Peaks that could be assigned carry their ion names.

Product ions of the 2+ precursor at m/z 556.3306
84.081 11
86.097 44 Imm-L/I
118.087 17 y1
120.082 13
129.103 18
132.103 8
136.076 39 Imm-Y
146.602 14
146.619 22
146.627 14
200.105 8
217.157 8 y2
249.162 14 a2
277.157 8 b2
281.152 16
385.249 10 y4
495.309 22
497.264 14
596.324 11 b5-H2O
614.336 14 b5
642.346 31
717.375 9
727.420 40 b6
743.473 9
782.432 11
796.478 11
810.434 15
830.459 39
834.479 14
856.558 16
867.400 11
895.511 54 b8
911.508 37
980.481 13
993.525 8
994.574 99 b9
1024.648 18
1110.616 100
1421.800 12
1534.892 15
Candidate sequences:
- YLHTVIPAVV (very high, 99%)
Elemental formula: C54H86N12O13; Calculated mass: 1110.6437 Da; Mass error: +2.6 ppm; Bond coverage: 5 of 9; Source protein: Dystroglycan 1 (DAG1, Q14118); Residues: 750-759; Organism: Homo sapiens

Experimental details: Species sampled: Homo sapiens. Conditions of this sample: run type: fraction series; strain: SK-N-MC expressing HLA-A*02:01; material: cells; health: Ewing sarcoma; treatment: untreated; extract: HLA class I peptides (bb7.2 immunoprecipitation); fraction: 7. These peptides were analyzed without prior protease digestion. The mass spectrometer used for acquisition was Orbitrap Fusion.